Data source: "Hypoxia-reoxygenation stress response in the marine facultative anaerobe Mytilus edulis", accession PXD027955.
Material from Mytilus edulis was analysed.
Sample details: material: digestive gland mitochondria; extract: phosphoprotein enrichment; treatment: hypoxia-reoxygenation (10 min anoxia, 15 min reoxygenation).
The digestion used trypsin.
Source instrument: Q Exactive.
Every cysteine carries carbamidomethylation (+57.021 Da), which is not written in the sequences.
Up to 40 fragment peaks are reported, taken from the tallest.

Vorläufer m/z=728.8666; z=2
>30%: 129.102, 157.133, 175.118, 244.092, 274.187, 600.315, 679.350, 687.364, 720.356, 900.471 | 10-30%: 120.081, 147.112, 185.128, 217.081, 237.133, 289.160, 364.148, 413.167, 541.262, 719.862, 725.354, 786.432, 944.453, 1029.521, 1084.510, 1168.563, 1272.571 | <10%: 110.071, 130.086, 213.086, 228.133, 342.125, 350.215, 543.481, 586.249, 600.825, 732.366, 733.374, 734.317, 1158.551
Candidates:
#1 ALNEENVPDEAKK (0.99)
Modifications: none | Calculated monoisotopic mass: 1455.7205 Da | Precursor error: -1.3 ppm | Matched intensity: 48% | Protein's organism: Mytilus edulis | Measured neutral mass: 1455.719 Da | Residues the ladder does not order: A1-L2, P8-K12
Peak assignments: 129.102 (y1-H2O); 130.086 (y1-NH3); 147.112 (y1); 157.133 (a2); 185.128 (b2); 342.125 (internal PDE); 413.167 (internal PDEA); 541.262 (internal PDEAK); 687.364 (y6); 719.862 (parent-H2O²⁺); 720.356 (parent-NH3²⁺); 786.432 (y7); 900.471 (y8); 1029.521 (y9); 1158.551 (y10)